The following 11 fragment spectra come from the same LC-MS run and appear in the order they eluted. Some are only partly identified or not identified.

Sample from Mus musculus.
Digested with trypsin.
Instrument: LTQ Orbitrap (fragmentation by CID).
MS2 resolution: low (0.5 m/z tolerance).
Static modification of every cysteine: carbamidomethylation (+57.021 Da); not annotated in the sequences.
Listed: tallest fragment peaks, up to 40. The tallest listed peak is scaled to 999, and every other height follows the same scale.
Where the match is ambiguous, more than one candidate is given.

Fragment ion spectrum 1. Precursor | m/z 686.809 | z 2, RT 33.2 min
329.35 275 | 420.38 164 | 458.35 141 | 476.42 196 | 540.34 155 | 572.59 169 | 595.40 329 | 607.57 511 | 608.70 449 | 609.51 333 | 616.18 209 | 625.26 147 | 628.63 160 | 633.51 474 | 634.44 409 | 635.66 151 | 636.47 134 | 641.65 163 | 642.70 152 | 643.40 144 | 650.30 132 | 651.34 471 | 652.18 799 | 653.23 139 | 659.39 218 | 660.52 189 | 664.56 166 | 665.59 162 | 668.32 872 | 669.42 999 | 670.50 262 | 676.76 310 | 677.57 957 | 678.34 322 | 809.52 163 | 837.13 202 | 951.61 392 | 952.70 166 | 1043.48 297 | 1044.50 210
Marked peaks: 329.35 is y3 +PGR; 458.35 is y4 +E; 595.40 is y5 +H; 809.52 is y7 +VD; 607.57 is y10^2 +PFC; 1043.48 is b9; 677.57 is precursor-H2O^2; 1044.50 is b9 iso1
Top candidate: TGPFCVDHEPGR selected as M+1
Estimated confidence: very high
Matched intensity: 23%
Bonds covered: 5 of 11
Source protein: E3 ubiquitin-protein ligase UBR1 (Ubr1, O70481)
Protein positions: 159-170

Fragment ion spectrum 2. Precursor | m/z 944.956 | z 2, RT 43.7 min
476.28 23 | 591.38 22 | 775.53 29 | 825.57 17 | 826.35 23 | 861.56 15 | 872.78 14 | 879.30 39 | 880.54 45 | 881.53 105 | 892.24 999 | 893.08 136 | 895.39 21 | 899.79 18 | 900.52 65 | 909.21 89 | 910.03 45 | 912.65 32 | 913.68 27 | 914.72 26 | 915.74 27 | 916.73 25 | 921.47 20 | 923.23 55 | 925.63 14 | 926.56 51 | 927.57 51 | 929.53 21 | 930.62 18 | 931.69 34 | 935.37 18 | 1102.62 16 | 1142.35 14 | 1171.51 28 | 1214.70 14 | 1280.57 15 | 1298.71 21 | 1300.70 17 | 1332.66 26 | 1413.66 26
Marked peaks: 476.28 is y4; 591.38 is y5 +D; 775.53 is y7 +AI; 931.69 is y9 +GV; 1332.66 is y13; 1298.71 is b15; 826.35 is b10-NH3
Top candidate: GQGAGSVSQAN[Deamidated]GVAIDPTMK
Estimated confidence: high
Matched intensity: 8%
Bonds covered: 5 of 19

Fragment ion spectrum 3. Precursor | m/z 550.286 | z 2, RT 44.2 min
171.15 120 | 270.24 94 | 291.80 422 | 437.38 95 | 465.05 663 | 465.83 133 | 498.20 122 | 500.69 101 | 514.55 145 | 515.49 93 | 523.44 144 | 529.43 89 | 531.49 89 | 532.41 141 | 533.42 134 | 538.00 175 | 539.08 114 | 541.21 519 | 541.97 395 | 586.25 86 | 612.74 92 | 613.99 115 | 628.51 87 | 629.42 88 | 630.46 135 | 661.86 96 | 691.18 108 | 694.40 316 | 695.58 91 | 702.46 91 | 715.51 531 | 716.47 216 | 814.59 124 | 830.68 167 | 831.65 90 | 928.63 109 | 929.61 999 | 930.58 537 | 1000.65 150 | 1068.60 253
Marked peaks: 715.51 is y5; 814.59 is y6 +V; 929.61 is y7 +N[Deamidated]; 1000.65 is y8 +A; 171.15 is b2 +VA; 541.21 is precursor-H2O^2; 716.47 is y5 iso1; 930.58 is y7 iso1
Top candidate: VAN[Deamidated]VELYYK
Estimated confidence: very high
Matched intensity: 39%
Bonds covered: 4 of 8

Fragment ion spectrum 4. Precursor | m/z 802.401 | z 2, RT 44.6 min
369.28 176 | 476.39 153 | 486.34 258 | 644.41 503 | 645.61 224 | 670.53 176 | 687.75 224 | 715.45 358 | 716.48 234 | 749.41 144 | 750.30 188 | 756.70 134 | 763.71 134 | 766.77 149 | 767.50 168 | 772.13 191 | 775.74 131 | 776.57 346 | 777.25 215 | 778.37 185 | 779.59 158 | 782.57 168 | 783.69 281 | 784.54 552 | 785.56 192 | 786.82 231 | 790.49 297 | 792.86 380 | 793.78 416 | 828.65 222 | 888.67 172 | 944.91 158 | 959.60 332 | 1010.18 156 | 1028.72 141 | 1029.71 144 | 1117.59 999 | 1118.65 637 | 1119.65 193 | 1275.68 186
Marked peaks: 644.41 is y6; 715.45 is y7 +A; 828.65 is y8 +L; 1028.72 is y10 +SL; 888.67 is b8; 959.60 is b9 +A; 792.86 is precursor-H2O^2; 793.78 is precursor-NH3^2; 645.61 is y6 iso1
Top candidate: KDSEDSLLAPSLGDR selected as M+1
Estimated confidence: moderate

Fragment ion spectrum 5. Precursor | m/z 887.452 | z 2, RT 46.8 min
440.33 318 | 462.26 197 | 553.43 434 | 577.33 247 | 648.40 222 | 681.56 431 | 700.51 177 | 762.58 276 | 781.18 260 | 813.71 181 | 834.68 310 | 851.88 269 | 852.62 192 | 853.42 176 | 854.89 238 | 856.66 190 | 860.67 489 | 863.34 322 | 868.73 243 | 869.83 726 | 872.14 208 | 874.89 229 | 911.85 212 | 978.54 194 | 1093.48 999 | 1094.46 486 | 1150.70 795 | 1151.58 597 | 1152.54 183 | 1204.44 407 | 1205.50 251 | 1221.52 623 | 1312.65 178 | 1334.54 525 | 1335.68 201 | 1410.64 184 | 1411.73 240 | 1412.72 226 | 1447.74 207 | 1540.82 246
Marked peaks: 462.26 is y4; 577.33 is y5 +D; 648.40 is y6 +A; 762.58 is y7 +N; 863.34 is y8 +T; 978.54 is y9 +D; 1093.48 is y10 +N[Deamidated]; 1221.52 is y11 +Q; 1334.54 is y12 +L; 1447.74 is y13 +L; 781.18 is y14^2 +L; 851.88 is y16^2 +AA; 440.33 is b5; 553.43 is b6 +L; 681.56 is b7 +Q; 1312.65 is b13; 1411.73 is b14 +V; 1540.82 is b15 +E; 1094.46 is y10 iso1; 1335.68 is y12 iso1; 1412.72 is b14 iso1
Top candidate: AAALLLQN[Deamidated]DTNADVESK
Estimated confidence: very high
Matched intensity: 54%
Bonds covered: 14 of 16
Source protein: Ankyrin-3 (Ank3, G5E8K5)
Protein positions: 200-216

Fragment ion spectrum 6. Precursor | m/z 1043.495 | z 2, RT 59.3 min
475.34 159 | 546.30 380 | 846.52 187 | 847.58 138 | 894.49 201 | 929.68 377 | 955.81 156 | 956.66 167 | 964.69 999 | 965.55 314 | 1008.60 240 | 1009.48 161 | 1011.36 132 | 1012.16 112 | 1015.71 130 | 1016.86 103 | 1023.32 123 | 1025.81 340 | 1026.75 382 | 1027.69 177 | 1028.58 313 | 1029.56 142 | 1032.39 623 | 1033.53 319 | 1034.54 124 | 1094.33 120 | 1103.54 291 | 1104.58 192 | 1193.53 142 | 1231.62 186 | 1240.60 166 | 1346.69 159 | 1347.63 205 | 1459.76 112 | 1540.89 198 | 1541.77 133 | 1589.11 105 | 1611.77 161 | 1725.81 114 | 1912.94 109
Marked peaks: 475.34 is y3 +NWR; 546.30 is y4 +A; 846.52 is y7 +NSV; 1032.39 is y9 +GE; 1103.54 is y10 +A; 1231.62 is y11 +Q; 1346.69 is y12 +D; 1459.76 is y13 +L; 964.69 is y17^2; 1240.60 is b12; 1540.89 is b15 +NSV; 1611.77 is b16 +A; 1725.81 is b17 +N; 1033.53 is y9 iso1; 1104.58 is y10 iso1; 1541.77 is b15 iso1
Top candidate: SAPELELDQAGENSVANWR
Estimated confidence: very high
Matched intensity: 49%
Bonds covered: 10 of 18
Source protein: Phosphatidylinositol 4-kinase alpha (Pi4ka, E9Q3L2)
Protein positions: 1514-1532

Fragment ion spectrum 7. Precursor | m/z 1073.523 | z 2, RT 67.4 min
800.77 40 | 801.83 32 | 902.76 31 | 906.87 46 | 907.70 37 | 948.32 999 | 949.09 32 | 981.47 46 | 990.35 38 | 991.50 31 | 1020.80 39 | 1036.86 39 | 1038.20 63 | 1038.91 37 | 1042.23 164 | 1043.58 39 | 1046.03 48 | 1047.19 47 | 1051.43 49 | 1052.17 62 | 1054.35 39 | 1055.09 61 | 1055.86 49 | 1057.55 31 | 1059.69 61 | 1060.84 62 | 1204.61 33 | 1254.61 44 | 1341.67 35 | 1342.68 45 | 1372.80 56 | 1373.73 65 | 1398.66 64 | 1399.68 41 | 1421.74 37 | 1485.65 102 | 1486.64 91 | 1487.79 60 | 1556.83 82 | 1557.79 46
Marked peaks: 981.47 is y8; 1254.61 is y10 +CL; 1341.67 is y11 +S; 1398.66 is y12 +G; 1485.65 is y13 +S; 1556.83 is y14 +A; 1051.43 is b11; 1399.68 is y12 iso1; 1486.64 is y13 iso1; 1557.79 is y14 iso1
Top candidate: ADGVFVASGSCLDQLDYSLK selected as M+1
Estimated confidence: high
Matched intensity: 20%
Bonds covered: 7 of 19
Source protein: Plexin-C1 (Plxnc1, Q9QZC2)
Protein positions: 54-73

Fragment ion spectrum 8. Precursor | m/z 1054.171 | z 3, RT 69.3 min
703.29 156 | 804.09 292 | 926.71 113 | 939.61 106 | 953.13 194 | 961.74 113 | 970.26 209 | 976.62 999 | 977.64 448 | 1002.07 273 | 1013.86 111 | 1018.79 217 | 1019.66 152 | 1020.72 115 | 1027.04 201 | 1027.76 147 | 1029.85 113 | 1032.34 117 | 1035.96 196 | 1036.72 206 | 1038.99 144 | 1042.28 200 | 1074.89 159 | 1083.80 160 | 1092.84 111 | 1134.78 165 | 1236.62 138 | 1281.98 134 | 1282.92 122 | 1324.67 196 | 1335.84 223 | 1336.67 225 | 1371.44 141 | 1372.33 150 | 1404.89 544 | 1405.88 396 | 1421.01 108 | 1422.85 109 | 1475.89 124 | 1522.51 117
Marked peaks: 1134.78 is y10; 1422.85 is y14; 1236.62 is b12; 926.71 is b19^2; 970.26 is b20^2 +S; 1013.86 is b21^2 +S; 1404.89 is y14-H2O; 804.09 is b16-H2O^2; 976.62 is y8 or b10; 1083.80 is b23-H2O^2 or y21-H2O^2; 1092.84 is y21^2 or b23^2; 1405.88 is y14-H2O iso1
Top candidate: QSGLGSQCTGLFSTTVLGGSSSAPNLQDYAR selected as M+1
Estimated confidence: low

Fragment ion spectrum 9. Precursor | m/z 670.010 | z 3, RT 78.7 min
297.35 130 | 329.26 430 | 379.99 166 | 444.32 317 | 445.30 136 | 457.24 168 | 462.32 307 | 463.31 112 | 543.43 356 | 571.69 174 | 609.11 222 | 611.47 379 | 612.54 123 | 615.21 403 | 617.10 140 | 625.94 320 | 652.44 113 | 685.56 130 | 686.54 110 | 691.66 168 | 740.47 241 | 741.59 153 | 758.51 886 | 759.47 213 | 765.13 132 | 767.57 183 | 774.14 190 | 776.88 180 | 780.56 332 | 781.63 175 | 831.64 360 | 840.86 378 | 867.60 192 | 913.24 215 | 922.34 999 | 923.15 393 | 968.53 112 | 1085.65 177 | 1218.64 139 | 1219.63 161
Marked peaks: 329.26 is y2 +YF; 457.24 is y3 +Q; 780.56 is y6 +PLL; 867.60 is y7 +S; 968.53 is y8 +T; 462.32 is b4; 758.51 is b7 +PAQ; 379.99 is b7^2; 571.69 is b11^2; 615.21 is b12^2 +S; 776.88 is b15^2 +PLL; 840.86 is b16^2 +Q; 922.34 is b17^2 +Y; 444.32 is b4-H2O; 740.47 is b7-H2O; 767.57 is b15-H2O^2; 831.64 is b16-H2O^2; 913.24 is b17-H2O^2; 463.31 is b4 iso1; 759.47 is b7 iso1; 781.63 is y6 iso1
Top candidate: FQSVPAQPGQTSPLLQYF
Estimated confidence: high
Matched intensity: 64%
Bonds covered: 8 of 17

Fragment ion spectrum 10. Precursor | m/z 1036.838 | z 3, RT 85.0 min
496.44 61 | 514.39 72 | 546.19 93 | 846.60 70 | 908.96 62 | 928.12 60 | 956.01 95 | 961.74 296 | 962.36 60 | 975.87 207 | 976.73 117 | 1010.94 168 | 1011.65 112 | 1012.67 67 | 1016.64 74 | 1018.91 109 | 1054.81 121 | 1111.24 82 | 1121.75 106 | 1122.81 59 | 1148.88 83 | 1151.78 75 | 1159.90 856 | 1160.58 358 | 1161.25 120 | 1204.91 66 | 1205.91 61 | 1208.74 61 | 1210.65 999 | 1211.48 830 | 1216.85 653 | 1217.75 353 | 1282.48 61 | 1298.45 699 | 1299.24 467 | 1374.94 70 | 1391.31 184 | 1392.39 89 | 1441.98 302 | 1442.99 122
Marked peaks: 846.60 is y7; 975.87 is y17^2; 1010.94 is y18^2 +A; 1111.24 is y20^2 +LS; 1216.85 is y22^2 +NP; 1298.45 is y23^2 +Y; 1391.31 is y24^2 +W; 1441.98 is y25^2 +T; 514.39 is b4; 1282.48 is b23^2; 1374.94 is b25^2 +AN; 496.44 is b4-H2O; 1054.81 is y9 or y19^2; 1159.90 is b10 or y21^2
Top candidate: LITWYNPLSAPELELDQAGENSVANWR + a sodium ion in place of a proton (+21.982 Da) (site open)
Estimated confidence: low

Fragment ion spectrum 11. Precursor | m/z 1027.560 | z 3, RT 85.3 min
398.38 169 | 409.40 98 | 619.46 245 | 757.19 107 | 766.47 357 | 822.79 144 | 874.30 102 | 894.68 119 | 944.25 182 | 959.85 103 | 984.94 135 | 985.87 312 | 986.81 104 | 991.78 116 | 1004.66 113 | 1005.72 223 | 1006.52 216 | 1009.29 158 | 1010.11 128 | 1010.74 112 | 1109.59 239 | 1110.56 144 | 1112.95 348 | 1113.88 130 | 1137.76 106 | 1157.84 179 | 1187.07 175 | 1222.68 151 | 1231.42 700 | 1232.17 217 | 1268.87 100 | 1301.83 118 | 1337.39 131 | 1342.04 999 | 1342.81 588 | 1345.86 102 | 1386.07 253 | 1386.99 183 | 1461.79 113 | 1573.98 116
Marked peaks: 409.40 is y3 +VYK; 619.46 is y5 +PI; 766.47 is y6 +M[Oxidation]; 1109.59 is y9 +SQQ; 1222.68 is y10 +I; 1342.04 is y26^2; 398.38 is b5; 1301.83 is b15; 822.79 is b19^2; 985.87 is b22^2 +VDI; 1157.84 is b25^2 +SQQ; 1231.42 is b26^2 +M[Oxidation]; 1386.07 is b29^2 +PIV; 1004.66 is y8-H2O; 757.19 is b18-H2O^2; 1110.56 is y9 iso1
Top candidate: GLGGIPPPGQSGLAVASALVDISQQM[Oxidation]PIVYK selected as M+1
Estimated confidence: high
Matched intensity: 52%
Bonds covered: 9 of 30
Source protein: Attractin (Atrn, Q9WU60)
Protein positions: 1377-1407